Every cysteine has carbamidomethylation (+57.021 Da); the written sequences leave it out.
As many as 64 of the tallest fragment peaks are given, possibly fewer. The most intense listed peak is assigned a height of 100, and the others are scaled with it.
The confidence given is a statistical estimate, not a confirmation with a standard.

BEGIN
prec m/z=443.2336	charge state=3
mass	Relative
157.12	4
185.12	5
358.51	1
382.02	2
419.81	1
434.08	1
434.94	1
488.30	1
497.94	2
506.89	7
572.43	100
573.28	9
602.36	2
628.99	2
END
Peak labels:
506.89  y9²⁺
572.43  y10²⁺
382.02  y10³⁺
628.99  y11²⁺
185.12  b2
157.12  a2
Suggested sequence: ALMEAMANIHVK
ID confidence: 0.90
Competing matches: none in contention
Formula: C57H98N16O16S2; Bond coverage: 3 of 11

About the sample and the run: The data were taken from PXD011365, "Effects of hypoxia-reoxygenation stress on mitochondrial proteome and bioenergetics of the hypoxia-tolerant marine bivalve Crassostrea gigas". The sample under study is from Magallana gigas. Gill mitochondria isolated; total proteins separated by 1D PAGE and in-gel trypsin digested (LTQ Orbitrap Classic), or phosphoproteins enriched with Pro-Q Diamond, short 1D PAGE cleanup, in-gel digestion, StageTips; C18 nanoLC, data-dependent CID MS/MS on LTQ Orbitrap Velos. Sample conditions: material: gill mitochondria; extract: phosphoprotein-enriched mitochondrial proteins. Protease: trypsin. MS2 resolution: low (0.5 m/z tolerance).